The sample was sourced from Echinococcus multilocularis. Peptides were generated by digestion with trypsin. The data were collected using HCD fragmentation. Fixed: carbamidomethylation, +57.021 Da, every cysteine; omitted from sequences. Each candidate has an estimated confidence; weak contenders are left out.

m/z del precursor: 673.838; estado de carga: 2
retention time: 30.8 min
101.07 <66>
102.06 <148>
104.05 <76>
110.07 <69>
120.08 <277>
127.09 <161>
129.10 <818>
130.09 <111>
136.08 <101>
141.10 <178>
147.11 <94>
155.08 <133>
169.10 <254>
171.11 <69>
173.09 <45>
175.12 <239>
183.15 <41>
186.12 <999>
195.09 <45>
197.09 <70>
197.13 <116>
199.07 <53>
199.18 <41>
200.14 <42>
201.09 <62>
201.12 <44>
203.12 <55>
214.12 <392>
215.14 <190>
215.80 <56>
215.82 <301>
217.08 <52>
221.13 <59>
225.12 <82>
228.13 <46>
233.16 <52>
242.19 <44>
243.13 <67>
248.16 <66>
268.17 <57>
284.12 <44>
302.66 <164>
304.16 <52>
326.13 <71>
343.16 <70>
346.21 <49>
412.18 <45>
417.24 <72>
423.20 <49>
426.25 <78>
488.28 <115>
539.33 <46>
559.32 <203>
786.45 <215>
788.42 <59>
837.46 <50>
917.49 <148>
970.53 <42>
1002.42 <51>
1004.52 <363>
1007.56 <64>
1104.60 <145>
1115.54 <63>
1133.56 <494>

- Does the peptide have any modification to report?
  Modifications to report: none.

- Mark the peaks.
  175.12 y1, 304.16 y2, 417.24 y3, 488.28 y4, 559.32 y5, 786.45 y7, 917.49 y8, 1004.52 y9, 1133.56 y10, 214.12 b2, 343.16 b3, 1115.54 y10-H2O, 197.09 b2-NH3, 326.13 b3-NH3, 412.18 b4-H2O, 186.12 a2, 199.07 internal ES-H2O, 200.14 internal NL-CO, 215.14 internal IE-CO, 217.08 internal ES, 225.12 internal IE-H2O, 228.13 internal NL, 243.13 internal IE, 102.06 imm. E, 104.05 imm. M

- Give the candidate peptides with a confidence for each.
  NVESMNLAAIER - confident

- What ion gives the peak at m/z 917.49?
  The peak at m/z 917.49 is the ion y8, which here means the last 8 residues (MNLAAIER), charge 1+.

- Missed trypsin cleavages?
  None were missed.